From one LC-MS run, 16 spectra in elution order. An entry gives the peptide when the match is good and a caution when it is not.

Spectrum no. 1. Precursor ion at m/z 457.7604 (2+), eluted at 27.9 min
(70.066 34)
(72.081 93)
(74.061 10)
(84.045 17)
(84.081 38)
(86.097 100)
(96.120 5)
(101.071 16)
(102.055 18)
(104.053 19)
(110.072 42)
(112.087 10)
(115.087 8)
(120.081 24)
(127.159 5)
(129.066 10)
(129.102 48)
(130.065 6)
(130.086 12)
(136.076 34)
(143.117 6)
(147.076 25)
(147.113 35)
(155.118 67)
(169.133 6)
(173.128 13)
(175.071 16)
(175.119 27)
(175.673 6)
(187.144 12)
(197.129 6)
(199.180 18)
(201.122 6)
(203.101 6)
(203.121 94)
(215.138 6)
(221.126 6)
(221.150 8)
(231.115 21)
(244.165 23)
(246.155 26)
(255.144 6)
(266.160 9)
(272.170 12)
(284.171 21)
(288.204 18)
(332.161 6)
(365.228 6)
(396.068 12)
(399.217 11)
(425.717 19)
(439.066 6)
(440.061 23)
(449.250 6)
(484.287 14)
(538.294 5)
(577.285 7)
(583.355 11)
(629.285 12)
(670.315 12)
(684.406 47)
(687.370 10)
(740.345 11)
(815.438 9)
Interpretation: VMTVSLHK, secure
Explained intensity: 52%
Backbone bonds with an ion: 6 of 7
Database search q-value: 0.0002
Peak labels: 72.081: immonium V | 74.061: immonium T | 84.081: immonium K-NH3 | 86.097: immonium L/I | 104.053: immonium M | 110.072: immonium H | 129.102: y(1)-H2O | 130.086: y(1)-NH3 | 147.113: y(1) | 173.128: TV-CO internal | 201.122: TV internal | 203.121: a(2) | 231.115: b(2) | 266.160: y(2)-H2O | 284.171: y(2) | 332.161: b(3) | 399.217: y(7)-H2O(2+) | 449.250: parent-NH3(2+) | 484.287: y(4) | 583.355: y(5) | 684.406: y(6) | 815.438: y(7)

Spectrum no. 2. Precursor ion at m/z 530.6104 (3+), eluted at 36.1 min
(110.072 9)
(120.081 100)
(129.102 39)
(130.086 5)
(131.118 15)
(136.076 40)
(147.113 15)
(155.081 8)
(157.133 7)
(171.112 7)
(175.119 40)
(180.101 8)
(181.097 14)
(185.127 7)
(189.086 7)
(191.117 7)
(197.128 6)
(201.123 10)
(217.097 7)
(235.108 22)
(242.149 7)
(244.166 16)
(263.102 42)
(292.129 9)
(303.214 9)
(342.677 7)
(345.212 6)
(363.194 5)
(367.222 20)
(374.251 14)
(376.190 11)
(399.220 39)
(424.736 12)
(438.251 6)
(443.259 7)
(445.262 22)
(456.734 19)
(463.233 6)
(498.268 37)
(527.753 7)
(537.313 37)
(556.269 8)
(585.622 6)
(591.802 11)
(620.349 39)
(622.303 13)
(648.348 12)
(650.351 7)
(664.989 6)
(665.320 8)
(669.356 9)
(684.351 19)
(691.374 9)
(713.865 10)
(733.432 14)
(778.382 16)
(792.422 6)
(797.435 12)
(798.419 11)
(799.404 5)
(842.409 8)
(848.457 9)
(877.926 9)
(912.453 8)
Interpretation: KLNSPEETAFQTPK, secure
Explained intensity: 23%
Backbone bonds with an ion: 7 of 13
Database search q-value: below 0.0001
Peak labels: 120.081: immonium F | 129.102: y(1)-H2O | 130.086: y(1)-NH3 | 147.113: y(1) | 244.166: y(2) | 345.212: y(3) | 443.259: b(4) | 665.320: b(12)-NH3(2+) | 669.356: b(6) | 691.374: y(6) | 792.422: y(7)

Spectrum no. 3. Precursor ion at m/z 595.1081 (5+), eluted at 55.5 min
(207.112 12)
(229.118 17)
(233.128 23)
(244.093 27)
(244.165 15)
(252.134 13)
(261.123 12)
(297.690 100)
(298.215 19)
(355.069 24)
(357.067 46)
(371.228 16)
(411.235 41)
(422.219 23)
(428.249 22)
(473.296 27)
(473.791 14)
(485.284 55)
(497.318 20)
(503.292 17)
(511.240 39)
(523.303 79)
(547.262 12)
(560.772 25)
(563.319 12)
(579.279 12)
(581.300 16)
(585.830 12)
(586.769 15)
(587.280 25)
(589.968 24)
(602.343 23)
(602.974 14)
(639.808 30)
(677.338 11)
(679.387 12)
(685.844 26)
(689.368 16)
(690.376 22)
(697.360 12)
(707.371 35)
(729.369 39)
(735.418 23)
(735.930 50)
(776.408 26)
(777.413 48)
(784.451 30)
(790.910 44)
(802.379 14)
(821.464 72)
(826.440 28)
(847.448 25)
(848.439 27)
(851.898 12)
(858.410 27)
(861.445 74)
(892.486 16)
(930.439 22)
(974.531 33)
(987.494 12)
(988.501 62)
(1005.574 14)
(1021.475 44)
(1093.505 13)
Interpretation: GADINAPDKHHITPLLSAVYEGHVSCVK, probable
Explained intensity: 20%
Backbone bonds with an ion: 9 of 27
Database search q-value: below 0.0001
Peak labels: 244.093: b(3) | 371.228: LSAV internal | 511.240: y(9)(2+) | 560.772: y(10)(2+) | 639.808: y(12)(2+) | 685.844: b(13)(2+) | 697.360: y(19)(3+) | 729.369: y(7) | 790.910: b(15)(2+) | 847.448: b(16)(2+) | 858.410: y(8) | 1021.475: y(9)

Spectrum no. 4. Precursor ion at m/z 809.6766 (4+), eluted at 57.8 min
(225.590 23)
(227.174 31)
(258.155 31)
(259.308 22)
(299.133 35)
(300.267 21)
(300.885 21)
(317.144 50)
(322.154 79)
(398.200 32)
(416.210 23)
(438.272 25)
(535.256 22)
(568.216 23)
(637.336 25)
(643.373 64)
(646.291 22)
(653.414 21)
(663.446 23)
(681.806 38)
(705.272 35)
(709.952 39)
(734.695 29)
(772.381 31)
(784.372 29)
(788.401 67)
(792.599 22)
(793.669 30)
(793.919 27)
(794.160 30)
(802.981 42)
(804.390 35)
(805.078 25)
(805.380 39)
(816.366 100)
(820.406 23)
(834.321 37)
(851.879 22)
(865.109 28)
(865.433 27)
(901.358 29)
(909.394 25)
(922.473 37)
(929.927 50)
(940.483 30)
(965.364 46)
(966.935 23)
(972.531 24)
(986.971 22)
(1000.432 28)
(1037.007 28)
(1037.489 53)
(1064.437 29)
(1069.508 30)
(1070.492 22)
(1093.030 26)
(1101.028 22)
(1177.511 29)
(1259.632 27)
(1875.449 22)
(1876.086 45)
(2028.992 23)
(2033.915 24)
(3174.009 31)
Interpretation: TNTVKVPKPIKVLDAPGGGSVLVMEHMDM(+15.99)R, probable
Explained intensity: 43%
Backbone bonds with an ion: 14 of 29
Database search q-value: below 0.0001
Peak labels: 258.155: y(2)-CH4SO | 299.133: b(3)-H2O | 317.144: b(3) | 322.154: y(2) | 398.200: b(4)-H2O | 416.210: b(4) | 568.216: y(4) | 643.373: b(6) | 653.414: b(12)(2+) | 663.446: PKPIKV internal | 705.272: y(5) | 709.952: b(13)(2+) | 784.372: y(15)-CH4SO(2+) | 802.981: b(15)(2+) | 816.366: y(15)(2+) | 834.321: y(6) | 851.879: y(16)(2+) | 865.109: y(24)(3+) | 901.358: y(7)-CH4SO | 909.394: y(17)(2+) | 965.364: y(7) | 1000.432: y(8)-CH4SO | 1064.437: y(8) | 1177.511: y(9)

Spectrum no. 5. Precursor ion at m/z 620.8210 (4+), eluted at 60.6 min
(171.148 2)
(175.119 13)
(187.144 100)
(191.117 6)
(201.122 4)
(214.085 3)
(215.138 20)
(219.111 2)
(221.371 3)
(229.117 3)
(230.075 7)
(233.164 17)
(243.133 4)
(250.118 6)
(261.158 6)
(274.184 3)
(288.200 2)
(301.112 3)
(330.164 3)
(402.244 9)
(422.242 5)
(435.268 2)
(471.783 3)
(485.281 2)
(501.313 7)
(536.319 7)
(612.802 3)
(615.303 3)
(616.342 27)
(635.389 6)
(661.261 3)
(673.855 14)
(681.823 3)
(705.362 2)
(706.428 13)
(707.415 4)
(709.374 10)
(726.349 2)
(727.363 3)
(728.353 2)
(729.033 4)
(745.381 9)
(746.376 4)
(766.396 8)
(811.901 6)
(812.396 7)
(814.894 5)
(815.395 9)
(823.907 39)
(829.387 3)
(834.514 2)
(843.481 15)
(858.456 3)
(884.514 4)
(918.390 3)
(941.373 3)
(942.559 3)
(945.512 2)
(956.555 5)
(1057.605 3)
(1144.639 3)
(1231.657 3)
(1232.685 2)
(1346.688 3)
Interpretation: FIEENKEKFTQLDLEDVQVR, probable
Explained intensity: 23%
Backbone bonds with an ion: 8 of 19
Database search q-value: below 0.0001
Peak labels: 175.119: y(1) | 233.164: a(2) | 261.158: b(2) | 274.184: y(2) | 402.244: y(3) | 501.313: y(4) | 616.342: y(5) | 727.363: y(6)-H2O | 728.353: y(6)-NH3 | 745.381: y(6) | 811.901: b(13)(2+) | 812.396: b(13)(2+) M+1 | 858.456: y(7)

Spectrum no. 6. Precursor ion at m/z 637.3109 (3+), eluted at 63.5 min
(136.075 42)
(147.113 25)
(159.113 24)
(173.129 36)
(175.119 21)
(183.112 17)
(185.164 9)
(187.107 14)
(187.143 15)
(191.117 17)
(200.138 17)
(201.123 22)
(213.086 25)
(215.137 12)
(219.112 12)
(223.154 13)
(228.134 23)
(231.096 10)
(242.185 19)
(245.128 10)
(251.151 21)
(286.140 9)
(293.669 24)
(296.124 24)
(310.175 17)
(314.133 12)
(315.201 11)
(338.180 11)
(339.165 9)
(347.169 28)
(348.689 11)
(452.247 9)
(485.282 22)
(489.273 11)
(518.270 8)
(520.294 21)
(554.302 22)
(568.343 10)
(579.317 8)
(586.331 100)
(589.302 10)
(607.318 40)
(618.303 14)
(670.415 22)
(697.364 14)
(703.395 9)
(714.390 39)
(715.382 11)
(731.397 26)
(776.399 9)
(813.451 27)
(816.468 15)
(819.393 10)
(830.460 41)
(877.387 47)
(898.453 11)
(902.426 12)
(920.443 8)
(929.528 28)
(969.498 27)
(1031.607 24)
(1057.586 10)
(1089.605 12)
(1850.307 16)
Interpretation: HISPTAPDTLGCYPFYK, secure
Explained intensity: 26%
Backbone bonds with an ion: 9 of 16
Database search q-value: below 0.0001
Peak labels: 136.075: immonium Y | 147.113: y(1) | 223.154: a(2) | 251.151: b(2) | 286.140: SPT internal | 296.124: PDT-H2O internal | 310.175: y(2) | 314.133: PDT internal | 338.180: b(3) | 518.270: b(5)-H2O | 554.302: y(4) | 589.302: b(6)-H2O | 607.318: b(6) | 819.393: b(8) | 877.387: y(7) | 902.426: b(9)-H2O | 920.443: b(9)

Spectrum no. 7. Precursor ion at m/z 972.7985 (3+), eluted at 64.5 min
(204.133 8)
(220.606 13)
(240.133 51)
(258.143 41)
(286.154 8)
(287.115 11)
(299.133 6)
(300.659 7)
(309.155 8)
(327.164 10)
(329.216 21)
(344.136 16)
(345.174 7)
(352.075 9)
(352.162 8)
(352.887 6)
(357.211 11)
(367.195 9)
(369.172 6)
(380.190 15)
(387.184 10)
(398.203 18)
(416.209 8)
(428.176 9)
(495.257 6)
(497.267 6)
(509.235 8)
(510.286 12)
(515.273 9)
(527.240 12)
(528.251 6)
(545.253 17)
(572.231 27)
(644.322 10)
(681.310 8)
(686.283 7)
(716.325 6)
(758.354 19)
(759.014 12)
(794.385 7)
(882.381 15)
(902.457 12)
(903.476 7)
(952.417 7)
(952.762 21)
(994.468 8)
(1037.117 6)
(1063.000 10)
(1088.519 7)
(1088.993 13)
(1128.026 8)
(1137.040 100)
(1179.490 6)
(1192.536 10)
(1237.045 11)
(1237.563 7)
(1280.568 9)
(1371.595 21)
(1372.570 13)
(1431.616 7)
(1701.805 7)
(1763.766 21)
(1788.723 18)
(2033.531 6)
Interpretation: VSAVSAEPPTTLPGTHPGLSETTNPMGHM, probable
Explained intensity: 51%
Backbone bonds with an ion: 11 of 28
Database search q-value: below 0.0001
Peak labels: 240.133: b(3)-H2O | 258.143: b(3) | 287.115: y(2) | 329.216: a(4) | 344.136: y(3) | 345.174: SAVS internal | 357.211: b(4) | 387.184: VSAE internal | 497.267: b(6)-H2O | 510.286: PPTTL internal | 515.273: b(6) | 572.231: y(5) | 644.322: b(7) | 686.283: y(6) | 882.381: y(17)(2+) | 1088.519: y(21)(2+) | 1128.026: y(22)-H2O(2+) | 1137.040: y(22)(2+) | 1192.536: y(23)-H2O(2+) | 1280.568: y(25)(2+) | 1371.595: y(13) | 1763.766: y(17)

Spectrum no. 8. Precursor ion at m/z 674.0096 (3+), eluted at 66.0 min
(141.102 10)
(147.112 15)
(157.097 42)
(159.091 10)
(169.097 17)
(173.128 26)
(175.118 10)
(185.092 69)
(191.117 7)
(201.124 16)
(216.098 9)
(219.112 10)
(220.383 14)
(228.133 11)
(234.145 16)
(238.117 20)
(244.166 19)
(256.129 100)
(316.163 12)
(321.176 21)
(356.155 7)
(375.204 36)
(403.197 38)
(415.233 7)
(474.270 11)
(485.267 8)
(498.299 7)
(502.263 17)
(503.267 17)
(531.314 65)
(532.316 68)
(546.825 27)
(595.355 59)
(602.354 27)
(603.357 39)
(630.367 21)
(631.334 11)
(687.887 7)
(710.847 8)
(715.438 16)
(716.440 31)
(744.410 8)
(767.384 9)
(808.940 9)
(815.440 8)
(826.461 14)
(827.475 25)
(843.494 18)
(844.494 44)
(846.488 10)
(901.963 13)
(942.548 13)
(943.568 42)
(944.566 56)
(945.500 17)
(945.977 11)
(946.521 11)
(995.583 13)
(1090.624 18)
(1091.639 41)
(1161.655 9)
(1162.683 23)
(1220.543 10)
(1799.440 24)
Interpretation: ISNTAISISDHTALAQFCK, uncertain
Peak labels: 147.112: y(1) | 173.128: a(2) | 201.124: b(2) | 710.847: y(13)(2+) | 767.384: y(14)(2+)
Likely co-fragmented peptide: SPAFVQLAPLSSK, charge 2, m/z 672.88; its peaks: 185.092: b(2) | 234.145: y(2) | 256.129: b(3) | 321.176: y(3) | 403.197: b(4) | 502.263: b(5) | 531.314: y(5) | 602.354: y(6) | 715.438: y(7) | 843.494: y(8)

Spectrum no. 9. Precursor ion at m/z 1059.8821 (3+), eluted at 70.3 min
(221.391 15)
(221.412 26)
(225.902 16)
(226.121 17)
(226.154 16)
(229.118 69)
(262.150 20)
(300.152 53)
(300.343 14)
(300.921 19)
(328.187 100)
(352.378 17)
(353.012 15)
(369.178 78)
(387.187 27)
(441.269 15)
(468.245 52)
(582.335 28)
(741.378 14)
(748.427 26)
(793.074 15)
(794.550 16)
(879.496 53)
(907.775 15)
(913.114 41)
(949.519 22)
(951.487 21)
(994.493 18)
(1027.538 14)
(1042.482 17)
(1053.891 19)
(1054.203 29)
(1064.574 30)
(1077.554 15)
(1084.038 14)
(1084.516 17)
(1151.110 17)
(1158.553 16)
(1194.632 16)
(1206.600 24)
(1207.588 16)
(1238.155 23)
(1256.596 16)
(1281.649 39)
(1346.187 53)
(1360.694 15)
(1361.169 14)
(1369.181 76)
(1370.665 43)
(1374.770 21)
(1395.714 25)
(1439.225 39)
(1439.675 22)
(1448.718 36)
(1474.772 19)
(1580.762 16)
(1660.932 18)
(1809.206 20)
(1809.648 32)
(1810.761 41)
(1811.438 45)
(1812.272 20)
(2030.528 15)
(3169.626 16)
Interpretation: VVELPKTDEGLGFNVMGGKEQNSPIYISR, probable
Explained intensity: 29%
Backbone bonds with an ion: 10 of 28
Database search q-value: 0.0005
Peak labels: 262.150: y(2) | 300.152: EGL internal | 328.187: b(3) | 441.269: b(4) | 741.378: b(14)-H2O(2+) | 748.427: y(6) | 949.519: y(8) | 994.493: b(9)-NH3 | 1053.891: parent-H2O(3+) | 1054.203: parent-NH3(3+) | 1077.554: y(9) | 1084.038: y(20)(2+) | 1206.600: y(10) | 1256.596: y(23)(2+) | 1360.694: y(25)-NH3(2+) | 1369.181: y(25)(2+) | 1448.718: y(13)

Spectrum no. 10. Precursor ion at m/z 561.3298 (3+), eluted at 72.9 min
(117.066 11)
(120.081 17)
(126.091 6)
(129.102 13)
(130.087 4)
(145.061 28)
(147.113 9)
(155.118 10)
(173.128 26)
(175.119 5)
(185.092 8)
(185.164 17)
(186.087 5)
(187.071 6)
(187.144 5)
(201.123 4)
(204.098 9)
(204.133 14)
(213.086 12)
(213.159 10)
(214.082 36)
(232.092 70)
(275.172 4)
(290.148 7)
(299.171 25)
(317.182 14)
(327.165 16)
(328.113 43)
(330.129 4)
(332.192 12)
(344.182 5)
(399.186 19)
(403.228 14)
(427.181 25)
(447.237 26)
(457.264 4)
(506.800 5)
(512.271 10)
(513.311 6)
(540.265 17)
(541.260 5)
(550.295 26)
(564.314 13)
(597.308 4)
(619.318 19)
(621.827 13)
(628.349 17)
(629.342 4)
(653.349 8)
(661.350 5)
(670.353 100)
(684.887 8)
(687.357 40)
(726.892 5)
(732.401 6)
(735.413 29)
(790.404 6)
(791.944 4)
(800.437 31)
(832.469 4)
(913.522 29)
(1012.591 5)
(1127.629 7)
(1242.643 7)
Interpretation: VLTLGESWPVLVGRR, probable
Explained intensity: 10%
Backbone bonds with an ion: 5 of 14
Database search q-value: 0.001
Peak labels: 175.119: y(1) | 185.164: a(2) | 213.159: b(2) | 628.349: y(11)(2+) | 684.887: y(12)(2+) | 726.892: y(13)-NH3(2+) | 735.413: y(13)(2+) | 791.944: y(14)(2+)

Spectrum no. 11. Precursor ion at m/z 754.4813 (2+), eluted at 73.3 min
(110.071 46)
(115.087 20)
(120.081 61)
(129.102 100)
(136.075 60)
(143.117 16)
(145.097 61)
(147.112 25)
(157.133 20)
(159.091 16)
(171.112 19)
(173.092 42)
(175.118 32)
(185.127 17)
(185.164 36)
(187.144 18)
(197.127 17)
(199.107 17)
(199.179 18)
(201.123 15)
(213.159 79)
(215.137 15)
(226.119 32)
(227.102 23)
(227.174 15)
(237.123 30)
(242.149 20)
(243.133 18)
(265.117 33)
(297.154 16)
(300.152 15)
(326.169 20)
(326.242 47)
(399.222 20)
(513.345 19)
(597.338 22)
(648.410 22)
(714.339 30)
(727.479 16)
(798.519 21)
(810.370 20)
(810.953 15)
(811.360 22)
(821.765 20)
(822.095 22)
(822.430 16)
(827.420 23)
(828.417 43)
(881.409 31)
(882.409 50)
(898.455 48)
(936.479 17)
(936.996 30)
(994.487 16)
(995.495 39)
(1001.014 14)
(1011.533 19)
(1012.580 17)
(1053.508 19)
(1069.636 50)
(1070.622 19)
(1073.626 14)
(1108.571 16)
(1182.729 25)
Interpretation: VLLLGDVATLPLRK, secure
Explained intensity: 25%
Backbone bonds with an ion: 7 of 13
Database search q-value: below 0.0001
Peak labels: 129.102: y(1)-H2O | 147.112: y(1) | 185.164: a(2) | 213.159: b(2) | 326.242: b(3) | 513.345: y(4) | 648.410: y(12)(2+) | 727.479: y(6) | 798.519: y(7) | 1069.636: y(10) | 1182.729: y(11)

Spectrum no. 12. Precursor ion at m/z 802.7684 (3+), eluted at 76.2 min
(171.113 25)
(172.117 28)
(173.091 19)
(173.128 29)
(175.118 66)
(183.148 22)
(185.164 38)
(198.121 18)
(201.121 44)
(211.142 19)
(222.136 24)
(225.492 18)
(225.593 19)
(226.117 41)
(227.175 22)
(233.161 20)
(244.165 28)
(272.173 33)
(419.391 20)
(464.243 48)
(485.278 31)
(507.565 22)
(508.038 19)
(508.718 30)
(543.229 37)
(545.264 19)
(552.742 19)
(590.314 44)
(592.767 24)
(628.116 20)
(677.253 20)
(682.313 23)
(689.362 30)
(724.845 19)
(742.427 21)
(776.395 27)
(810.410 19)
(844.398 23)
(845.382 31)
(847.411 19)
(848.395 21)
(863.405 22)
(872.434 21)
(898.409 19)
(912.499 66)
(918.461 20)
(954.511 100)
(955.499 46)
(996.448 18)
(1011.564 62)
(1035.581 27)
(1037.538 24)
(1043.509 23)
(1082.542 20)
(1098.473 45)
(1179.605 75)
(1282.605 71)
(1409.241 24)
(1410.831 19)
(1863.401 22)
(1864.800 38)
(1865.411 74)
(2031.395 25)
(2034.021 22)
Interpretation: KGTVLLADNVICPGAPDFLAHVR, probable
Explained intensity: 30%
Backbone bonds with an ion: 8 of 22
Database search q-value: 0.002
Peak labels: 175.118: y(1) | 226.117: PGA internal | 590.314: y(11)(2+) | 689.362: y(13)-H2O(2+) | 742.427: y(6) | 912.499: b(9) | 954.511: y(8) | 1011.564: b(10) | 1082.542: y(10) | 1179.605: y(11) | 1282.605: y(12)

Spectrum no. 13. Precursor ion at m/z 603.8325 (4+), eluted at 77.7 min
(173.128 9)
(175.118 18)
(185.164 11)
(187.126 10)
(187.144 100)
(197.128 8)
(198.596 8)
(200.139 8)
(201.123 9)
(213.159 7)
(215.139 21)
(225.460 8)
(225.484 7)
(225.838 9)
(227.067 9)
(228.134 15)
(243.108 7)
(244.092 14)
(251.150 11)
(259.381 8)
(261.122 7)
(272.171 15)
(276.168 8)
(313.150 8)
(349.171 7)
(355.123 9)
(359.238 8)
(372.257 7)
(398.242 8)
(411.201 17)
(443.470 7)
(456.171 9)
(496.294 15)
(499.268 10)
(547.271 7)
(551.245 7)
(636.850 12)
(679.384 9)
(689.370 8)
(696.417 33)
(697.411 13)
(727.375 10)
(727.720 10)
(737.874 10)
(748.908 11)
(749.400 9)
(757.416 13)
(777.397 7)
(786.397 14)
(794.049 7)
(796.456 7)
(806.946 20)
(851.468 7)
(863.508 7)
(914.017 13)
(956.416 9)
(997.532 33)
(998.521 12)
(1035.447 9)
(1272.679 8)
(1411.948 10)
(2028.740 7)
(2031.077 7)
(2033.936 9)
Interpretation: TLQDQTLVQIFKPLTHSLSDK, probable
Explained intensity: 34%
Backbone bonds with an ion: 8 of 20
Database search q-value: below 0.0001
Peak labels: 187.144: a(2) | 197.128: b(2)-H2O | 215.139: b(2) | 349.171: y(3) | 499.268: y(9)(2+) | 636.850: y(11)(2+) | 748.908: y(13)-NH3(2+) | 757.416: y(13)(2+) | 806.946: y(14)(2+) | 863.508: y(15)(2+) | 914.017: y(16)(2+) | 997.532: y(9) | 1272.679: y(11)

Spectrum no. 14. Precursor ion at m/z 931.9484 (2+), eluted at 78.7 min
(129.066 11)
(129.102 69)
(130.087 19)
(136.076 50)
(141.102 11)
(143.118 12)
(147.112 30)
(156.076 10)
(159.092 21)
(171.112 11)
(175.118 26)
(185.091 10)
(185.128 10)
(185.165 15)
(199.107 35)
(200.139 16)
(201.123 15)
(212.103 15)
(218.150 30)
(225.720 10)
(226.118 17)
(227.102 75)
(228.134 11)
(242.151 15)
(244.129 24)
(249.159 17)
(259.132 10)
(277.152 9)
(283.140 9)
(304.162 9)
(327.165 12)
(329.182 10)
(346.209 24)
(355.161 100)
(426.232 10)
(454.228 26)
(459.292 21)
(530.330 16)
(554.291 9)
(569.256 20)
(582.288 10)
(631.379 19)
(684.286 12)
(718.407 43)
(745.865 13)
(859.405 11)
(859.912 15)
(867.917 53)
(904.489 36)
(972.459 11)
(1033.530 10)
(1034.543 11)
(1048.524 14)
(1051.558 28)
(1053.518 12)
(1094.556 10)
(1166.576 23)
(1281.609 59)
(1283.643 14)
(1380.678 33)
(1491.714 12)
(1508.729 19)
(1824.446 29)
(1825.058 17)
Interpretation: IGADPDDILGSNHTYFK, probable
Explained intensity: 21%
Backbone bonds with an ion: 6 of 16
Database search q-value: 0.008
Peak labels: 129.102: y(1)-H2O | 130.087: y(1)-NH3 | 136.076: immonium Y | 143.118: a(2) | 147.112: y(1) | 171.112: b(2) | 242.151: b(3) | 277.152: y(2)-NH3 | 426.232: a(5) | 454.228: b(5) | 569.256: b(6) | 684.286: b(7) | 1048.524: y(9)-H2O

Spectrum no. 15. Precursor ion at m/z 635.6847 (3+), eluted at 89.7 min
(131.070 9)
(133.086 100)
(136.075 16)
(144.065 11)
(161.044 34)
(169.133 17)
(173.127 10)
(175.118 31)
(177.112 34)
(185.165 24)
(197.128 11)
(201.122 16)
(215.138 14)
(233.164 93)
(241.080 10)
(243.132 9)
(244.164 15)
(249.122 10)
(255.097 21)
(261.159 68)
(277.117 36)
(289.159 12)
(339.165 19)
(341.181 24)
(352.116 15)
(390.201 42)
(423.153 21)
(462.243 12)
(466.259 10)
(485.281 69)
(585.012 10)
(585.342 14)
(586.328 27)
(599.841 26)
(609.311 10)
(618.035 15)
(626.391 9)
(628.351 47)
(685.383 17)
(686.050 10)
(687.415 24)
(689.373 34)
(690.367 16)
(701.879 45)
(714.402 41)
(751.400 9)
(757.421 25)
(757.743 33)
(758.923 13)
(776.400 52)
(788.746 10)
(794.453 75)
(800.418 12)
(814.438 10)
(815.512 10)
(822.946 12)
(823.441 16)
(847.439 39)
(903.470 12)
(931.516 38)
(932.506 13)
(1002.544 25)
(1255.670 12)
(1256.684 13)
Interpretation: IFEIFGPVAHPFYVLR, secure
Explained intensity: 42%
Backbone bonds with an ion: 9 of 15
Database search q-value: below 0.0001
Peak labels: 136.075: immonium Y | 169.133: PV-CO internal | 175.118: y(1) | 197.128: PV internal | 215.138: EI-CO internal | 233.164: a(2) | 243.132: EI internal | 249.122: FE-CO internal | 261.159: b(2) | 277.117: FE internal | 390.201: b(3) | 466.259: y(7)(2+) | 599.841: y(10)(2+) | 628.351: y(11)(2+) | 701.879: y(12)(2+) | 794.453: y(6) | 800.418: b(14)-H2O(2+) | 814.438: y(14)-NH3(2+) | 822.946: y(14)(2+) | 823.441: y(14)(2+) M+1 | 931.516: y(7) | 1002.544: y(8)

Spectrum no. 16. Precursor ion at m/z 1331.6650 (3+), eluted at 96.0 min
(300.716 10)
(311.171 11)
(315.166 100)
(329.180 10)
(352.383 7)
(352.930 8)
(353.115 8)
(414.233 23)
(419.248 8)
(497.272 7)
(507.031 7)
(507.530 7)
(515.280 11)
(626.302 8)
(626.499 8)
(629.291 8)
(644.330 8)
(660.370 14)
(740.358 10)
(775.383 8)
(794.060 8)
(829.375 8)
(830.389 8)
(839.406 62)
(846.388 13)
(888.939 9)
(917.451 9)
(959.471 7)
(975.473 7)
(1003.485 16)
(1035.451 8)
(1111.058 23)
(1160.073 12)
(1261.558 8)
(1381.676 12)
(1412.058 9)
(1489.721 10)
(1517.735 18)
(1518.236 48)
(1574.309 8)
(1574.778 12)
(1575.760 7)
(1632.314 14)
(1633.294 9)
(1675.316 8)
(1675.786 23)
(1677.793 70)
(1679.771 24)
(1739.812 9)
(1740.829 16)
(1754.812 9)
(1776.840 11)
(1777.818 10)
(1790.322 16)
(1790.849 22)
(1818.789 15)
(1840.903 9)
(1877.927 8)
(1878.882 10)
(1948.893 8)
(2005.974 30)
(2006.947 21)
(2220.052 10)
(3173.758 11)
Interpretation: SVQVTESDLGSESELLVTIGATVPTGFEQTAADEVREK, probable
Explained intensity: 56%
Backbone bonds with an ion: 15 of 37
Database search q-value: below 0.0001
Peak labels: 311.171: QVT-H2O internal | 315.166: b(3) | 329.180: QVT internal | 414.233: b(4) | 497.272: b(5)-H2O | 515.280: b(5) | 626.302: b(6)-H2O | 644.330: b(6) | 660.370: y(5) | 740.358: y(13)(2+) | 775.383: y(6) | 830.389: y(15)-H2O(2+) | 839.406: y(15)(2+) | 846.388: b(8) | 888.939: y(16)(2+) | 917.451: y(8) | 959.471: b(9) | 1003.485: y(19)(2+) | 1160.073: y(22)(2+) | 1517.735: y(29)(2+) | 1518.236: y(29)(2+) M+1 | 1574.309: y(30)(2+) | 1675.316: y(32)(2+) | 1677.793: y(15) | 1877.927: y(17) | 2005.974: y(19)

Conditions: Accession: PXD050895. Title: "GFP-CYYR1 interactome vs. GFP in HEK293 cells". The sample originates from Homo sapiens. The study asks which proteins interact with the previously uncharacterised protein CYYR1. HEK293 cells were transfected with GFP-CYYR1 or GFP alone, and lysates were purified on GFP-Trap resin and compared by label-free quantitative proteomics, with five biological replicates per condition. The sample: strain: HEK293; material: cell lysate; extract: GFP-Trap affinity pull-down. Proteolytic enzyme: trypsin. Fragmentation: HCD; instrument: Q Exactive HF-X.